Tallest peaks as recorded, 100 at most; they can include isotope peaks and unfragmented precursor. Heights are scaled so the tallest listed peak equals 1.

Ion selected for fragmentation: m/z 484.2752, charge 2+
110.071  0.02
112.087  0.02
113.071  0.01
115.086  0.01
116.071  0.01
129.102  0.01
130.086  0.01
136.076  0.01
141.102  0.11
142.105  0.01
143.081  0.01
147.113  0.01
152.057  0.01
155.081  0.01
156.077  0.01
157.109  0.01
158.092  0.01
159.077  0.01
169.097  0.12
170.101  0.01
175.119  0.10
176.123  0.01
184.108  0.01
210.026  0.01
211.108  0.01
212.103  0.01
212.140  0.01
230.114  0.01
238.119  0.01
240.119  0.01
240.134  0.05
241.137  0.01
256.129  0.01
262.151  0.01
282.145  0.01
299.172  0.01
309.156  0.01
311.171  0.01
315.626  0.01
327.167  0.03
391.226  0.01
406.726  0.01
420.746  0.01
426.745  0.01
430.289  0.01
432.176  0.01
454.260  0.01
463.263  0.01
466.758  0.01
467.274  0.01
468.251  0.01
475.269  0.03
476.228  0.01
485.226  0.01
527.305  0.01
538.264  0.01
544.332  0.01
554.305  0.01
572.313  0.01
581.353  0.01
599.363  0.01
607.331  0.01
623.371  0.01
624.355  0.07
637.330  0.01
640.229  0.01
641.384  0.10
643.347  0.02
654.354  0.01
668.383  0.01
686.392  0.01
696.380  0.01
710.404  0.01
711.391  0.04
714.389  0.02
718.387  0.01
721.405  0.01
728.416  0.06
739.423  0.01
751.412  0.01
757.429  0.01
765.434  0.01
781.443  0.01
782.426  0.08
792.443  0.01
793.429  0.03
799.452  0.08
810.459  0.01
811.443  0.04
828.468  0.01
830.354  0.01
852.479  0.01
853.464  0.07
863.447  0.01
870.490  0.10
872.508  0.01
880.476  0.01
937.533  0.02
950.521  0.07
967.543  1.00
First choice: PAASPNVRR
Estimated probability: 99%
Precursor mass error: -0.1 ppm; Explained intensity: 85%; Observed mass: 966.536 Da; Peptide ends: one end was not made by the enzyme; Order taken from the database: none
Ion assignments: 967.54 parent | 169.10 b(2) | 141.10 a(2) | 870.49 y(8) | 175.12 y(1) | 641.38 y(5) | 799.45 y(7) | 782.43 y(7)-NH3 | 624.36 y(5)-NH3 | 853.46 y(8)-NH3 | 728.42 y(6) | 240.13 b(3) | 711.39 y(6)-NH3 | 793.43 b(8) | 327.17 b(4) | 475.27 parent-H2O^2 | 112.09 immonium R-NH3 | 309.16 b(4)-H2O | 467.27 internal PNVR | 142.11 a(2)+i | 765.43 a(8) | 170.10 b(2)+i | 159.08 internal AS | 256.13 internal ASP | 299.17 a(4) | 230.11 internal AAS | 212.10 internal PN | 241.14 b(3)+i | 527.31 y(4)-NH3 | 157.11 y(1)-H2O | 311.17 internal PNV | 781.44 y(7)-H2O | 544.33 y(4) | 852.48 y(8)-H2O | 176.12 y(1)+i | 143.08 internal AA | 158.09 y(1)-NH3 | 391.23 y(7)-H2O^2 | 238.12 internal ASP-H2O | 710.40 y(6)-H2O | 115.09 internal AA-CO | 212.14 a(3) | 538.26 b(6) | 637.33 b(7) | 426.75 y(8)-H2O^2 | 430.29 y(3) | 184.11 internal PN-CO

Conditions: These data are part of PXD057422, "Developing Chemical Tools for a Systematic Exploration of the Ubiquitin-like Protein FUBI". Sample from Homo sapiens. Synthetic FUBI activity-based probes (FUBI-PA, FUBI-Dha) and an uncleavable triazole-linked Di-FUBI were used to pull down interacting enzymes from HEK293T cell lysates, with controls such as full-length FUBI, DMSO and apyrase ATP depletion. Recorded for this sample: strain: HEK293T; material: cell lysate pulldown; extract: neutravidin affinity pulldown. Enzyme: trypsin. MS/MS acquired on Orbitrap Exploris 480. The software merged each recognised isotope cluster into one peak at charge 1.